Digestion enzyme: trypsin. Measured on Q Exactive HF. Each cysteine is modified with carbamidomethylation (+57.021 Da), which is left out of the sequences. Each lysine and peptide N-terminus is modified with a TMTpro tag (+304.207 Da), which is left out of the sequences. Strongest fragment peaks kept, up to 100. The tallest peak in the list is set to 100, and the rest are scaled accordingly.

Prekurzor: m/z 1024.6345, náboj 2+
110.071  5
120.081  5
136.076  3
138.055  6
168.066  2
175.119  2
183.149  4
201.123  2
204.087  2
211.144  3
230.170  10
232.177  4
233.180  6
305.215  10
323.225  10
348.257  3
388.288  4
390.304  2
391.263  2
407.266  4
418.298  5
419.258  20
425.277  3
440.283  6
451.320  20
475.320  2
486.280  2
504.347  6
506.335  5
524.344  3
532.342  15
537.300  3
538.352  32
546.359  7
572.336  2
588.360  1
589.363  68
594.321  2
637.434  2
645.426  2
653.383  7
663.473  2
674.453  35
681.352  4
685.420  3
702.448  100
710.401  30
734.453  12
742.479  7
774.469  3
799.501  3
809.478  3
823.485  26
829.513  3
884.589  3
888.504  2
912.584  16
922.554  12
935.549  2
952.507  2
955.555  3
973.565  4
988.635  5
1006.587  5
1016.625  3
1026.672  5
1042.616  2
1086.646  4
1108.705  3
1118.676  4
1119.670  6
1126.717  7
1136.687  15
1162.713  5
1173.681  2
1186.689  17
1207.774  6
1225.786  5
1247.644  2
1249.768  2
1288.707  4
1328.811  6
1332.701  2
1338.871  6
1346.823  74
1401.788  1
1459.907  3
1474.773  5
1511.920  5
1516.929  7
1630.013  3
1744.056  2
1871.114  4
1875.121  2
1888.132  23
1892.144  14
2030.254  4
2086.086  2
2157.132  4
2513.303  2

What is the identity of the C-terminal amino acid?
Lysine [K].

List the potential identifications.
NLGIPILTVLGDSK (confidence 99%)

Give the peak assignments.
183.149 -> internal IP-CO; 201.123 -> internal TV; 211.144 -> internal IP; 305.215 -> tag ion; 391.263 -> a1; 419.258 -> b1; 425.277 -> internal PILT; 451.320 -> y1; 504.347 -> a2; 524.344 -> internal PILTV; 532.342 -> b2; 538.352 -> y2; 572.336 -> b3-NH3; 589.363 -> b3; 653.383 -> y3; 674.453 -> a4; 685.420 -> b4-NH3; 702.448 -> b4; 710.401 -> y4; 799.501 -> b5; 823.485 -> y5; 884.589 -> a6; 912.584 -> b6; 922.554 -> y6; 1108.705 -> b8-H2O; 1118.676 -> y8-H2O; 1126.717 -> b8; 1136.687 -> y8; 1207.774 -> b9-H2O; 1225.786 -> b9; 1249.768 -> y9; 1328.811 -> y10-H2O; 1338.871 -> b10; 1346.823 -> y10; 1459.907 -> y11; 1516.929 -> y12; 1630.013 -> y13